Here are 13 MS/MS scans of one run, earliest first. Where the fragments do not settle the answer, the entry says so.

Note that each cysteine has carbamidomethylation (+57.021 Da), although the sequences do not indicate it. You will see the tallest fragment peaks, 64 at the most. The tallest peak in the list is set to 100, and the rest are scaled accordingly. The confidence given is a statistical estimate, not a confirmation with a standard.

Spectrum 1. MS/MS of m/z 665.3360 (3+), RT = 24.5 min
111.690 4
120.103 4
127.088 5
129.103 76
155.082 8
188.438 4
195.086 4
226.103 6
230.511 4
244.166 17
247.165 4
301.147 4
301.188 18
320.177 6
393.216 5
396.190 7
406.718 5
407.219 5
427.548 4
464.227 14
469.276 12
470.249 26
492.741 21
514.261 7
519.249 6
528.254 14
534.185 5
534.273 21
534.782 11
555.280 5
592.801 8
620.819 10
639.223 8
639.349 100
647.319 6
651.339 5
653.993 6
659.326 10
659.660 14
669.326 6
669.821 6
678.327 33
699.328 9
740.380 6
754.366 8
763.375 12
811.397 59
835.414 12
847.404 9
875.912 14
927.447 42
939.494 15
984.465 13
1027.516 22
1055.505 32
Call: GHRGFSGLDGAKGDP[+15.9949]GPAGPK
Estimated probability: 75%
Fragment assignments:
y7	639.349
y1-H2O	129.103
y9	811.397
b9	927.447
b14²⁺	678.327
b11	1055.505
y10²⁺	470.249
a11	1027.516
y12²⁺	534.273
b10²⁺	492.741
y3	301.188
y2	244.166
y10	939.494
b19²⁺	875.912
b11²⁺	528.254
b9²⁺	464.227
parent-NH3³⁺	659.660
b10	984.465
y5	469.276
b16²⁺	763.375
b13²⁺	620.819
parent-H2O³⁺	659.326
b7	699.328
b18²⁺	847.404
y8	754.366
internal-GP	155.082
internal-P[+15.9949]GPAG	396.190
b14-NH3²⁺	669.821
b11-H2O²⁺	519.249
y7²⁺	320.177
b14-H2O²⁺	669.326
b5	555.280
internal-GP-CO	127.088
b8²⁺ M+1	407.219
b8²⁺	406.718
b2	195.086

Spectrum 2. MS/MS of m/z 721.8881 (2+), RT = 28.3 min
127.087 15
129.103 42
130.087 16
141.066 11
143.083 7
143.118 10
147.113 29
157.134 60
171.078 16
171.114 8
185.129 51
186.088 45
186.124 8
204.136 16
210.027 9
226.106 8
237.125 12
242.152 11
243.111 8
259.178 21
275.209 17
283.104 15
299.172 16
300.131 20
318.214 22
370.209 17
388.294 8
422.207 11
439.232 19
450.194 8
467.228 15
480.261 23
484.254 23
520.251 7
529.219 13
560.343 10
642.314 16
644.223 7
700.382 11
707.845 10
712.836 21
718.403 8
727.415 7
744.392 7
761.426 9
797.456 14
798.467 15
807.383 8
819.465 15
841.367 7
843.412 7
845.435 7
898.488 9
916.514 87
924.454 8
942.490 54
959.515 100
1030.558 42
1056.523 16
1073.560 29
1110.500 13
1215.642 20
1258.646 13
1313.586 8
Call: ALGQNPTNSEIK[+43.0058]K
Estimated probability: 60%
Fragment assignments:
y8	959.515
a2	157.134
y8-NH3	942.490
b2	185.129
internal-GQ	186.088
y1-H2O	129.103
y1	147.113
y9	1073.560
b5	484.254
y8²⁺	480.261
y2	318.214
internal-GQN	300.131
b4	370.209
y9-NH3	1056.523
internal-LGQ	299.172
y1-NH3	130.087
internal-PTNSEI	642.314
b5-NH3	467.228
y11	1258.646
b3	242.152
y4	560.343
internal-LG-CO	143.118
y6	761.426
internal-QN	243.111
internal-LG	171.114
y6-NH3	744.392
y7-NH3	845.435

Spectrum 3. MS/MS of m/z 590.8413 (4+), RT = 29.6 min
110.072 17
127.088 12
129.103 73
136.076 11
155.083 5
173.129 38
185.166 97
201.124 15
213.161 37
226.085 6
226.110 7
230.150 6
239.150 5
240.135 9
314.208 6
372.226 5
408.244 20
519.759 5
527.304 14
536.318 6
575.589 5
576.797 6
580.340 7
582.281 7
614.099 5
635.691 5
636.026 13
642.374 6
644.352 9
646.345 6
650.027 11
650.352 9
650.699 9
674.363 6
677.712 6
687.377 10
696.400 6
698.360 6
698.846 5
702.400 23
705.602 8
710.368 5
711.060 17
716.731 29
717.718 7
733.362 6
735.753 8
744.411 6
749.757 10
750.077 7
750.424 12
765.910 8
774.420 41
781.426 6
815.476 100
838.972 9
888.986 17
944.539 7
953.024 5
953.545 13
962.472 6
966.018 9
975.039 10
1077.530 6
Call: IVTVK[+43.0058]TKPYTDQKPGTSGLRK
Estimated probability: 35%
Fragment assignments:
y8	815.476
a2	185.166
y1-H2O	129.103
y14²⁺	774.420
internal-VT-CO	173.129
b2	213.161
y19³⁺	716.731
y8²⁺	408.244
y16²⁺	888.986
internal-VT	201.124
internal-PG-CO	127.088
y17³⁺	650.027
immonium Y	136.076
y20³⁺	749.757
y12²⁺	644.352
y17-NH3²⁺	966.018
b3	314.208
internal-TK	230.150
y10²⁺	536.318
internal-TVK[+43.0058]	372.226
internal-PG	155.083

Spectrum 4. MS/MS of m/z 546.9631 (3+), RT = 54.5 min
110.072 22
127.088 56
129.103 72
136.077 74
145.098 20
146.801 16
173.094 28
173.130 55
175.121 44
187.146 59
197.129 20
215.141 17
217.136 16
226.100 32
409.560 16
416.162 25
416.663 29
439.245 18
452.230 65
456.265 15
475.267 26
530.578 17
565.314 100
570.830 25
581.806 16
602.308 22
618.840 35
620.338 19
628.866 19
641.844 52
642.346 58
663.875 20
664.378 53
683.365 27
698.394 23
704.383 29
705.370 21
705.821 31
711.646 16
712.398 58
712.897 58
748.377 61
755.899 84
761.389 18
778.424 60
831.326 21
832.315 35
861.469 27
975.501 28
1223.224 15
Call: RQK[+43.0058]YEINVLYNR
Estimated probability: 75%
Other candidates: [+43.0058]-RQKYEINVLYNR, probability 10%
Positional isomers that this scan does not fully resolve.
Taxon: Pogona vitticeps
Fragment assignments for the leading candidate:
y4	565.314
immonium Y	136.077
y3	452.230
b5	748.377
y6	778.424
y5	664.378
y1	175.121
b7	975.501
b6	861.469
b4-NH3	602.308
y6-NH3	761.389
b3-NH3	439.245
b3	456.265

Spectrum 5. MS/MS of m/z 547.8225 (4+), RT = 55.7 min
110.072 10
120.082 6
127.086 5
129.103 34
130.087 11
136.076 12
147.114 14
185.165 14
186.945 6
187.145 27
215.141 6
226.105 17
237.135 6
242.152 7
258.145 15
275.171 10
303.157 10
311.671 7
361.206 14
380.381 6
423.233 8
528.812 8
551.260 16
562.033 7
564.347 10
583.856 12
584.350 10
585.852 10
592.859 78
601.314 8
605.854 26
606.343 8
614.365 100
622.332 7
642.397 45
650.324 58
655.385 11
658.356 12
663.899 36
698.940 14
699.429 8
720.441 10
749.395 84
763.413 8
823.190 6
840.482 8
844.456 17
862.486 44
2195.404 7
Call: AQVHDVVLVGGSTRIPK[+43.0058]IQK
Estimated probability: 35%
Fragment assignments:
y11²⁺	614.365
b7	749.395
b6	650.324
b8	862.486
y12²⁺	663.899
y1-H2O	129.103
y11-NH3²⁺	605.854
b5	551.260
y2-NH3	258.145
y1	147.114
y1-NH3	130.087
y12-NH3²⁺	655.385
immonium H	110.072
y2	275.171
y10²⁺	585.852
y13²⁺	720.441
b8-NH3²⁺	423.233
a6	622.332
internal-IQ	242.152
internal-VH	237.135

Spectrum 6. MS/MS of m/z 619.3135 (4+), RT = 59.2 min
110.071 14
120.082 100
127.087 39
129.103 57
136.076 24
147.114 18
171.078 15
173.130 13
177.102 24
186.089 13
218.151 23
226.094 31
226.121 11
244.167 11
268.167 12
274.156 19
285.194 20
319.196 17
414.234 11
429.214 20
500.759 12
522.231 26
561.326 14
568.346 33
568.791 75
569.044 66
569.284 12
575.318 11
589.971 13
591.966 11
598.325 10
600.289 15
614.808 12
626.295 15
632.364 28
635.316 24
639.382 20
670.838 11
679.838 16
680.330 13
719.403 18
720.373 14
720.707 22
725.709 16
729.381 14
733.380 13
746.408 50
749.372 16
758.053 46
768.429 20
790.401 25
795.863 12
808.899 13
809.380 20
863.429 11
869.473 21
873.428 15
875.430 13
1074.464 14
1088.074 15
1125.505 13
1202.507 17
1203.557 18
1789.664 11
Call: IK[+43.0058]ELTERAEDEEELNAELTAK
Estimated probability: 35%
Fragment assignments:
y1-H2O	129.103
y7	746.408
y6	632.364
y2	218.151
b2	285.194
y1	147.114
y3	319.196
y5	561.326
y7-NH3	729.381
b10²⁺	614.808
b2-NH3	268.167
b3	414.234

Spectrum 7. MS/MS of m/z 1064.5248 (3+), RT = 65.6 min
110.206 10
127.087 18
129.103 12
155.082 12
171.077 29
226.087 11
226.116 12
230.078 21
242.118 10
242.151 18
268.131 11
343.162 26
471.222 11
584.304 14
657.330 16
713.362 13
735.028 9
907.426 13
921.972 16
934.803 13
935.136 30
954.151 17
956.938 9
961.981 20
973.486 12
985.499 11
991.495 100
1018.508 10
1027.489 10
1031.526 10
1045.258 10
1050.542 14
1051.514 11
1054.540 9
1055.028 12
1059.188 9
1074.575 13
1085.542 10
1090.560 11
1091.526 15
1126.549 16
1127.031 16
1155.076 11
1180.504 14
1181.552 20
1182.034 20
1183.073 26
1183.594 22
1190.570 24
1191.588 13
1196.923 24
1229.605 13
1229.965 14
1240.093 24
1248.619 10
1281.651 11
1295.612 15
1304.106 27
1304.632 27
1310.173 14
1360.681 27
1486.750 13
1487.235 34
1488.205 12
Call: NDLQLQVQSETESLADAEERCEGLIKSK selected as M+1
Estimated probability: 70%
Other candidates: NDLQLQ[+0.9840]VQSETESLADAEERCEGLIKSK, probability 20%
A deamidated peptide is hard to tell from a heavier isotope of the unmodified one.
Taxon: Anolis carolinensis
Fragment assignments for the leading candidate:
y24²⁺	1360.681
b3	343.162
y22²⁺	1240.093
y21²⁺	1190.570
b2	230.078
y21-H2O²⁺	1181.552
y20²⁺	1126.549
y23-NH3²⁺	1295.612
b5	584.304
y1-H2O	129.103
b4	471.222
y18²⁺	1018.508

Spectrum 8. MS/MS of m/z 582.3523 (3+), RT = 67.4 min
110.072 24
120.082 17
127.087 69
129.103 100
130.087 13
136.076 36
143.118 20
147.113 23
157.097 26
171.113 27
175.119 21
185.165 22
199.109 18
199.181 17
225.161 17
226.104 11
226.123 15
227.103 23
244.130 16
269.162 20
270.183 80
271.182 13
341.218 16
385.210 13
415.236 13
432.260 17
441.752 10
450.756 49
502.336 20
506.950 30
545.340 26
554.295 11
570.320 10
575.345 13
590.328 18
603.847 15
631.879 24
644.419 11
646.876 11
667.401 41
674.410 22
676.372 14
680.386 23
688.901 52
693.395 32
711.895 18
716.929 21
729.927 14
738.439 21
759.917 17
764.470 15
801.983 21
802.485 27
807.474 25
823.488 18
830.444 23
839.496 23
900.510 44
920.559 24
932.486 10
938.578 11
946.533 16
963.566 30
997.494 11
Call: VGLVAVDKGVYVLNK[+43.0058]K
Estimated probability: 90%
Modified residues: carbamylation on K15
Calculated mass: 1744.0247 Da
Share of listed intensity explained: 48%
Backbone bonds with an ion: 12 of 15
Fragment assignments:
a2	129.103
b3	270.183
y12²⁺	688.901
immonium Y	136.076
y8	963.566
internal-GL	171.113
y4	545.340
b2	157.097
y6	807.474
b10-H2O	920.559
y1	147.113
y12-NH3²⁺	680.386
b9	839.496
y13²⁺	738.439
internal-GL-CO	143.118
y15²⁺	823.488
y3	432.260
y8-NH3	946.533
internal-GLVA	341.218
internal-DK	244.130
y10²⁺	603.847
b8-H2O	764.470
y13-NH3²⁺	729.927
internal-VAVD	385.210
y1-NH3	130.087
y3-NH3	415.236
b10	938.578
y5	644.419

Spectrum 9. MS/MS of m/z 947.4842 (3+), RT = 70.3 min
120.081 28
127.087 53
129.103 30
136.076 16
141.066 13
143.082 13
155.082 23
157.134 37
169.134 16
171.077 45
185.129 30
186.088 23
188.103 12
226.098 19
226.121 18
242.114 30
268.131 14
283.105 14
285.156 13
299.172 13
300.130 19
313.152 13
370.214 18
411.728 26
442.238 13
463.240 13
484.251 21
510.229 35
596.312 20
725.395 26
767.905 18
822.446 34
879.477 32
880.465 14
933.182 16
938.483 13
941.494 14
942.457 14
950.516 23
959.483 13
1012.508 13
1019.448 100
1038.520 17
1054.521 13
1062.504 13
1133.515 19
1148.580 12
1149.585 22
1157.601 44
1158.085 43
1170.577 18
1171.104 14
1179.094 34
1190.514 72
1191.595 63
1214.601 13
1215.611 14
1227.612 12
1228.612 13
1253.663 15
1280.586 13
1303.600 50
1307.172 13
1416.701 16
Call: ALGQNPTNSEIKK[+43.0058]ILGNPSNEEMNAK
Estimated probability: 25%
Other candidates: ALGQNPTNSEIK[+43.0058]KILGNPSNEEMNAK, probability 15%
Positional isomers that this scan does not fully resolve.
Fragment assignments for the leading candidate:
y9	1019.448
y11	1190.514
y12	1303.600
a2	157.134
y9²⁺	510.229
y21²⁺	1179.094
b2	185.129
y1-H2O	129.103
b5	484.251
internal-GQN	300.130
y21-NH3²⁺	1170.577
b4	370.214
y13	1416.701
b12	1253.663
internal-LGQ	299.172
internal-NPT	313.152
internal-LGN	285.156
y4	463.240
y22-NH3²⁺	1227.612

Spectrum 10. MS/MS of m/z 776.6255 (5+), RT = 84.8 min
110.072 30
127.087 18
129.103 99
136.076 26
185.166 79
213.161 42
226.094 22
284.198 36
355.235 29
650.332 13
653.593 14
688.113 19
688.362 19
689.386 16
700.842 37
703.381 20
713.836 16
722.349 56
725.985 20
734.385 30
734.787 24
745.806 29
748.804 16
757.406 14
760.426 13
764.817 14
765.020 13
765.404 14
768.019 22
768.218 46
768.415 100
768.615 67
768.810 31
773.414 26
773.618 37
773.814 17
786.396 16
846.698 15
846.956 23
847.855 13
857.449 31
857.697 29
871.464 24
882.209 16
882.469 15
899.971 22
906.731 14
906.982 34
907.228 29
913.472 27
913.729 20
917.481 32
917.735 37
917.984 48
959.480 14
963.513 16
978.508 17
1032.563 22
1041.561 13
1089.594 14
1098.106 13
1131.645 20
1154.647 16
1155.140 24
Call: VLAAVYKALSDHHIYLEGTLLKPNMVTGGHACTK[+43.0058]K
Estimated probability: 15%
Other candidates: VLAAVYKALSDHHIYLEGTLLK[+43.0058]PNMVTGGHACTKK, probability 15%
Positional isomers that this scan does not fully resolve.
Fragment assignments for the leading candidate:
y1-H2O	129.103
a2	185.166
y13²⁺	722.349
b2	213.161
b3	284.198
immonium H	110.072
b4	355.235
immonium Y	136.076
b21²⁺ M+1	1155.140
b19-H2O²⁺	1032.563
b13²⁺	703.381
b11	1131.645
y18²⁺	978.508
y13-NH3²⁺	713.836
y14²⁺	786.396
b21²⁺	1154.647
b20-NH3²⁺	1089.594
b20²⁺	1098.106
b19²⁺	1041.561
y5	650.332

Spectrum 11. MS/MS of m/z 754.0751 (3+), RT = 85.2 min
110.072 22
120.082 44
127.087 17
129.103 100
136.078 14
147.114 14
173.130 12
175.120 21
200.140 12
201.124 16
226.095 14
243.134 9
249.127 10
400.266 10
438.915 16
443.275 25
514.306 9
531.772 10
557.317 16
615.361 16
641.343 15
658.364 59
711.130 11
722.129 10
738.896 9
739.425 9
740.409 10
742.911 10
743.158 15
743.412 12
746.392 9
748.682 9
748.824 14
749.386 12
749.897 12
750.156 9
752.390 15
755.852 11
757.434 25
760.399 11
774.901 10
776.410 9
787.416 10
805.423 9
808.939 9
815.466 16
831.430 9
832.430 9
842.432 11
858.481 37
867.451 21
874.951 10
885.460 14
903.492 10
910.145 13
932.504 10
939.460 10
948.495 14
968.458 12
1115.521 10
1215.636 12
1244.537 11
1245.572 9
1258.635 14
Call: FTASVGIQVVGDDLTVTNPK[+43.0058]R
Estimated probability: 40%
Fragment assignments:
y5	658.364
immonium F	120.082
y7	858.481
y6	757.434
y3	443.275
y1	175.120
y4	557.317
y5-NH3	641.343
y11	1258.635
y6-NH3	740.409
b2	249.127
b9	903.492
y6-H2O	739.425

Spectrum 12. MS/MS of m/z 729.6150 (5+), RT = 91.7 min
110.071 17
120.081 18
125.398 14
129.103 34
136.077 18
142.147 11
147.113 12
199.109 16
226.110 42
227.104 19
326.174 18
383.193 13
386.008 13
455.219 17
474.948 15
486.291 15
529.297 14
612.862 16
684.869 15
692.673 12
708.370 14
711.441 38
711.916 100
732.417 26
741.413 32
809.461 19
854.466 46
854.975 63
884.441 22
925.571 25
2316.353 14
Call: TDIKAPKVDVDVSLPEVEATLPTAEVTIPKPELK selected as M+1
Estimated probability: 90%
Modified residues: none
Calculated mass: 3642.0019 Da
Share of listed intensity explained: 65%
Backbone bonds with an ion: 10 of 33
Taxon: Pogona vitticeps
Fragment assignments:
y13²⁺	711.916
b16²⁺ M+1	854.975
b16²⁺	854.466
y6	711.441
y1-H2O	129.103
b14²⁺	741.413
b14-H2O²⁺	732.417
y8	925.571
internal-PE	227.104
internal-PT	199.109
y11²⁺	612.862
y4	486.291
y13³⁺	474.948
b13²⁺	684.869
b5	529.297
y1	147.113

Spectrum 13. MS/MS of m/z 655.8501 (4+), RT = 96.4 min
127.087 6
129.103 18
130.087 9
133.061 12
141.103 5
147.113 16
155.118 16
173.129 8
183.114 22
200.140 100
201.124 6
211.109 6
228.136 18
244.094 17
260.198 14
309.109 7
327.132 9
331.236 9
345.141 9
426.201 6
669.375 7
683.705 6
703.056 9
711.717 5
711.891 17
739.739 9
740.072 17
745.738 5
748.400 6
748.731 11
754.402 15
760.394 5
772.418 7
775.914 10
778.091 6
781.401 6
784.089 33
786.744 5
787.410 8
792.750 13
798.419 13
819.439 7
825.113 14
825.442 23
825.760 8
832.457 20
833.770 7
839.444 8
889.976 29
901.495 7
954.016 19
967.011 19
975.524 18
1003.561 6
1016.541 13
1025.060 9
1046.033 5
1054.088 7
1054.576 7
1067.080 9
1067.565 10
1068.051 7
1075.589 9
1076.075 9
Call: unassigned

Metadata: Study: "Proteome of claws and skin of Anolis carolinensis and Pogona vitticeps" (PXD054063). The study's record names Anolis carolinensis and Pogona vitticeps. The study tests whether genes linked to claws (hair keratin homologs and epidermal differentiation complex genes EDYM1 and EDCCs) are expressed as proteins in lizard claws. Claws or claw-bearing toes and skin of the green anole and bearded dragon were compared by shotgun proteomics. Sample details: material: back skin. The proteins underwent trypsin digestion. Acquisition details: instrument Orbitrap Exploris 480, fragmentation HCD.